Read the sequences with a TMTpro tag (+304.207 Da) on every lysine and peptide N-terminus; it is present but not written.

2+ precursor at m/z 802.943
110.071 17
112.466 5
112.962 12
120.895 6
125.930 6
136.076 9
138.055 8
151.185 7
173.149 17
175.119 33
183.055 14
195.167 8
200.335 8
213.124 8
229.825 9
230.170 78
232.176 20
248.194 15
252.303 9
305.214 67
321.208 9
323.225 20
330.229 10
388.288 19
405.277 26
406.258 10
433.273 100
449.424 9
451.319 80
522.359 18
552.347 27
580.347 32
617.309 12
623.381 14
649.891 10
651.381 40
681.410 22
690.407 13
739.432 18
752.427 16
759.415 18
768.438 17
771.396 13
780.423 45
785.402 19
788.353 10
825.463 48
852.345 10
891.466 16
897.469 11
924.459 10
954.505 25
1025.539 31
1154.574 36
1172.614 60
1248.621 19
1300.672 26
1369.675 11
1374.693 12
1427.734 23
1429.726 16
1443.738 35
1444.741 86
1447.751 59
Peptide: QFAEGSTEK (confidence 0.99)
Formula: C58[13C]14H115N13[15N]4O23 | Backbone bonds with an ion: 8 of 8
Assigned peaks: 433.27 is b_1; 451.32 is y_1; 305.21 is whole tag; 1172.61 is y_8; 825.46 is y_5; 780.42 is b_4; 651.38 is b_3; 1154.57 is b_8; 580.35 is b_2; 1025.54 is b_7; 552.35 is a_2; 405.28 is a_1; 954.51 is y_6; 681.41 is y_3; 768.44 is y_4; 752.43 is a_4; 623.38 is a_3; 924.46 is b_6

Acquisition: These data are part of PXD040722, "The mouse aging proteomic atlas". The sample derives from Mus musculus. Experimental condition: strain: C57BL/6J; genotype: wild type; mixed in run: ages 6, 15, 24 and 30 months. Proteins were subjected to digestion with trypsin. Note that the instrument was Orbitrap Fusion Lumos.